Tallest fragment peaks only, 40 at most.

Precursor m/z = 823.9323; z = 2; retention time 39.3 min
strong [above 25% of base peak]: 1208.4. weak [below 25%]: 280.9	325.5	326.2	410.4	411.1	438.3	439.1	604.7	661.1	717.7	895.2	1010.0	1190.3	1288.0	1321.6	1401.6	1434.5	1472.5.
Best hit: VLLIPTDEEM[+15.9949]MIAR [0.60]; else VLLIPTDEEMM[+15.9949]IAR [0.40]
The fragments leave the site open.
Measured neutral mass: 1645.850 Da
What each peak is, taking the likeliest candidate: 1208.4 is y10 | 604.7 is y10^2 | 1321.6 is y11 +I | 661.1 is y11^2 | 717.7 is y12^2 +L | 326.2 is b3 +VLL | 439.1 is b4 +I | 1401.6 is b12 | 1472.5 is b13 +A | 1190.3 is y10-H2O | 411.1 is a4

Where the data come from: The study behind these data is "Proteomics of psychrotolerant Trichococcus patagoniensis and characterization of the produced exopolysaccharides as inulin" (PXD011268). The sample comes from Trichococcus patagoniensis. The sample: strain: DSM 18806T; material: cells; treatment: growth at 30 °C; extract: French press lysate, in-gel tryptic digest; fraction: gel slice b. Proteolytic enzyme: trypsin. How were the spectra acquired? On LTQ Orbitrap, using CID. Fragment m/z values are accurate only to about 0.5.